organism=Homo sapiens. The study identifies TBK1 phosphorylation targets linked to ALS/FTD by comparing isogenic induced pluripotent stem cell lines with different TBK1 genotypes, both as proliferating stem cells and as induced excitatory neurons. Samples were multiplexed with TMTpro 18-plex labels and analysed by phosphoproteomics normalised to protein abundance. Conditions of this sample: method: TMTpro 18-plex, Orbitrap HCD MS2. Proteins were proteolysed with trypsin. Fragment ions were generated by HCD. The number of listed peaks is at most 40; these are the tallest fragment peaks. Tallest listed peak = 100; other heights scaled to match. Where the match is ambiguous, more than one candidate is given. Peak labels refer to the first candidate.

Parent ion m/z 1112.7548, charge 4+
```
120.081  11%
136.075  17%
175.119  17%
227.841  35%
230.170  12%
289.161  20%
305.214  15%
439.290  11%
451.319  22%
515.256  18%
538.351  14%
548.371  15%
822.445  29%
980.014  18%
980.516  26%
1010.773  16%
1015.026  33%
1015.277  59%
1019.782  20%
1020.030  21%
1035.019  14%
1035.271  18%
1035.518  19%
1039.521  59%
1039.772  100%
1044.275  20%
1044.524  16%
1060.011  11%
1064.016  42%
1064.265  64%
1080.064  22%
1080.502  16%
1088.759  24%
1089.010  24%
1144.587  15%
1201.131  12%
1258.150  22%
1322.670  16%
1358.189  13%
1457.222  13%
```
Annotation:
- y1 +R, 175.12
- y2 +N, 289.16
- y4 +PE, 515.26
- y7 +PPI, 822.45
- y17(2+), 980.01
- b3-H3PO4(2+), 439.29
- cleaved tag, 305.21
- y17(2+) M+1, 980.52
Ranking:
1. (tmtpro)-K(tmtpro)S(ph)AS(ph)S(ph)ES(ph)EAENLEAQPQSTVRPEEIPPIPENR - 35%
Observed mass: 4446.990 Da